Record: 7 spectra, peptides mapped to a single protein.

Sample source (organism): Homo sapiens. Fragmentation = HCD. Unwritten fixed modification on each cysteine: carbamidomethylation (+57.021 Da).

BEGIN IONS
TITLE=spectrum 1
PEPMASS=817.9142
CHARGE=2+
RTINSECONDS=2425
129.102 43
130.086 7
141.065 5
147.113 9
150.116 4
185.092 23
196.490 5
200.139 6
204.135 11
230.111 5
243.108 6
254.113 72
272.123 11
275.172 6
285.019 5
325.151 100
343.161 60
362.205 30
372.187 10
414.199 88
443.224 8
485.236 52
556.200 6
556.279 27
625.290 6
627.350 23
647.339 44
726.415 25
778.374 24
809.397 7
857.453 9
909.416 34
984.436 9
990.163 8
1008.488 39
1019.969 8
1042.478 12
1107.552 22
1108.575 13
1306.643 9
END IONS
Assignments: y1 (147.11) | y2 (204.14) | y3 (275.17) | y4 (362.21) | y7 (647.34) | y8 (778.37) | y9 (909.42) | y10 (1008.49) | y11 (1107.55) | y13 (1306.64) | b2 (200.14) | b6 (627.35) | b7 (726.42) | b8 (857.45) | y1-H2O (129.10) | y1-NH3 (130.09) | precursor-NH3 2+ (809.40) | internal AEA-H2O (254.11) | internal AEA (272.12)
Sequence: KAEAQVVMMGLDSAGK (99%)

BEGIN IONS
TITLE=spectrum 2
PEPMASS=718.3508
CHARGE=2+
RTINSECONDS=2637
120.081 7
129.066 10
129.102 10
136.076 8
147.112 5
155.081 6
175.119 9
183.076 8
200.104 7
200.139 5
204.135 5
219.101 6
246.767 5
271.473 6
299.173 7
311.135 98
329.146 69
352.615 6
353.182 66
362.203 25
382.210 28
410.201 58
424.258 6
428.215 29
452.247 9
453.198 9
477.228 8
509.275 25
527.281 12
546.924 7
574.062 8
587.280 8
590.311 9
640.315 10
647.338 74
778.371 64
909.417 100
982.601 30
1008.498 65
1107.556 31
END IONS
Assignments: y1 (147.11) | y2 (204.14) | y4 (362.20) | y5 (477.23) | y6 (590.31) | y7 (647.34) | y8 (778.37) | y9 (909.42) | y10 (1008.50) | y11 (1107.56) | b3 (329.15) | b4 (428.22) | b5 (527.28) | y1-H2O (129.10) | b2-H2O (183.08) | b3-H2O (311.14) | b4-H2O (410.20) | b5-H2O (509.28) | b6-H2O (640.32) | internal AG (129.07) | internal AQ (200.10) | internal AQV (299.17)
Sequence: EAQVVMMGLDSAGK (99%)

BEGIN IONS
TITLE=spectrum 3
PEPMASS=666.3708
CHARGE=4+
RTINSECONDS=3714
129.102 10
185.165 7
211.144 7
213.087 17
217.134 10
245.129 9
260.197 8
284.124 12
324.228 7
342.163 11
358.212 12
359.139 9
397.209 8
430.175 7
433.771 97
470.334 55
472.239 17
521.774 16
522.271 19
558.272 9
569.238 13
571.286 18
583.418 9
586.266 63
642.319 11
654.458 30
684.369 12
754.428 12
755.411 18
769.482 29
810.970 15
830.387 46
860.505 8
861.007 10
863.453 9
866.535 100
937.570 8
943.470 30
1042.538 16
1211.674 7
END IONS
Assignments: y2 (260.20) | y4 (470.33) | y5 (583.42) | y6 (654.46) | y7 (769.48) | y8 (866.54) | y8 2+ (433.77) | y9 (937.57) | y14 2+ (754.43) | y15 2+ (810.97) | y16 2+ (860.51) | b3 (359.14) | b4 (430.18) | b6 (586.27) | b8 (830.39) | b9 (943.47) | b10 (1042.54) | b16 2+ (863.45) | y1-H2O (129.10) | b6-CH4SO (522.27) | b6-NH3 (569.24) | a6 (558.27) | internal LP (211.14) | internal PD (213.09) | internal PF-CO (217.13) | internal PF (245.13) | internal APD (284.12) | internal LPL (324.23) | internal PFL (358.21) | internal PDAL (397.21) | y16 2+ M+1 (861.01)
Sequence: PNM[+15.9949]AGVPFLVLANKQEAPDALPLLK (99%)

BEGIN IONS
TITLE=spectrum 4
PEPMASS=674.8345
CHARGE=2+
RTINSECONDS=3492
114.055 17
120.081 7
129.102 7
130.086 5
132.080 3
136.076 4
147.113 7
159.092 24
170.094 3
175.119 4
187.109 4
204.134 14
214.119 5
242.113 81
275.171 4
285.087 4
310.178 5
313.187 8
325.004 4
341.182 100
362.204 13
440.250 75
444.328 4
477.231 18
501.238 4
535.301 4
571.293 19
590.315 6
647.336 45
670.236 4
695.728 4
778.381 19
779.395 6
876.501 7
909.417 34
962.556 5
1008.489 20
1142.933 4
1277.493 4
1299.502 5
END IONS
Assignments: y1 (147.11) | y2 (204.13) | y3 (275.17) | y4 (362.20) | y5 (477.23) | y6 (590.32) | y7 (647.34) | y8 (778.38) | y9 (909.42) | y10 (1008.49) | b1 (114.06) | b2 (242.11) | b3 (341.18) | b4 (440.25) | b5 (571.29) | y1-H2O (129.10) | y1-NH3 (130.09) | y2-NH3 (187.11) | a2 (214.12) | a3 (313.19)
Sequence: [+42.0106]-AQVVMMGLDSAGK (99%)

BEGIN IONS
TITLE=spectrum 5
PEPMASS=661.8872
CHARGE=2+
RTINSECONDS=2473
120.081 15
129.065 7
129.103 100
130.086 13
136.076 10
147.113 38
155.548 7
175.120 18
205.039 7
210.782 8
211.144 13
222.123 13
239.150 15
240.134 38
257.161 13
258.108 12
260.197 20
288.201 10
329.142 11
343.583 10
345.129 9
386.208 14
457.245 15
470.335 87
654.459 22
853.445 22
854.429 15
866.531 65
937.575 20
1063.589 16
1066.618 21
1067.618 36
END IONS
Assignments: y1 (147.11) | y2 (260.20) | y4 (470.34) | y6 (654.46) | y8 (866.53) | y9 (937.58) | y10 (1066.62) | b2 (257.16) | b3 (386.21) | b4 (457.25) | b8 (853.45) | b10 (1063.59) | y1-H2O (129.10) | y1-NH3 (130.09) | b2-H2O (239.15) | b2-NH3 (240.13) | internal LP (211.14) | internal QE (258.11)
Sequence: KQEAPDALPLLK (99%)

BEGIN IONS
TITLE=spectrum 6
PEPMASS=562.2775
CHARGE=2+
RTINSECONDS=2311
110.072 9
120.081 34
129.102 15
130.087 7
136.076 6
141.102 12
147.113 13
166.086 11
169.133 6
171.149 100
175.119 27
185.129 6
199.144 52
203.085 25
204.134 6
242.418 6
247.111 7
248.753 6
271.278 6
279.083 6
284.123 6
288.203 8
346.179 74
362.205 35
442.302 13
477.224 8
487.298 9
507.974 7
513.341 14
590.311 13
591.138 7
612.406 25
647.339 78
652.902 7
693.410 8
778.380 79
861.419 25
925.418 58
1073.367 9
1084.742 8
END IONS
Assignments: y1 (147.11) | y2 (204.13) | y4 (362.21) | y6 (590.31) | y7 (647.34) | y8 (778.38) | y9 (925.42) | b2 (199.14) | b3 (346.18) | b4 (477.22) | y1-H2O (129.10) | y1-NH3 (130.09) | y9-CH4SO (861.42) | a2 (171.15) | internal VM[+15.9949] (247.11) | internal M[+15.9949]M (279.08)
Sequence: VVM[+15.9949]MGLDSAGK (99%)

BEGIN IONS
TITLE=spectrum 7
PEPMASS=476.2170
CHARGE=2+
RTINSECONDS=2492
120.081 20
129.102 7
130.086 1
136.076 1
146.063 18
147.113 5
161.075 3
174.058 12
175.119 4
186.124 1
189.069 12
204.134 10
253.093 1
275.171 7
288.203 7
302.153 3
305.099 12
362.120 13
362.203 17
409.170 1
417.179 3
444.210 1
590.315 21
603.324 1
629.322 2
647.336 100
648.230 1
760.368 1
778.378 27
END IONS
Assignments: y1 (147.11) | y2 (204.13) | y3 (275.17) | y4 (362.20) | y6 (590.32) | y7 (647.34) | y8 (778.38) | b1 (174.06) | b2 (305.10) | b3 (362.12) | y1-H2O (129.10) | y1-NH3 (130.09) | y2-H2O (186.12) | y7-H2O (629.32) | y8-H2O (760.37) | a1 (146.06) | internal MG-CO (161.08) | internal MG (189.07) | internal MGL (302.15) | internal MGLD (417.18)
Sequence: [+42.0106]-MMGLDSAGK (99%)

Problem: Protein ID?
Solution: ADP-ribosylation factor-like protein 11 (ARL11, Q969Q4).

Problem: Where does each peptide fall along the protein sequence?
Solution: KAEAQVVMMGLDSAGK (10-25), EAQVVMMGLDSAGK (12-25), AQVVMMGLDSAGK (13-25), VVMMGLDSAGK (15-25), MMGLDSAGK (17-25), PNMAGVPFLVLANKQEAPDALPLLK (110-134), KQEAPDALPLLK (123-134).

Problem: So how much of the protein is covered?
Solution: 21% of the sequence (41 out of 196 residues).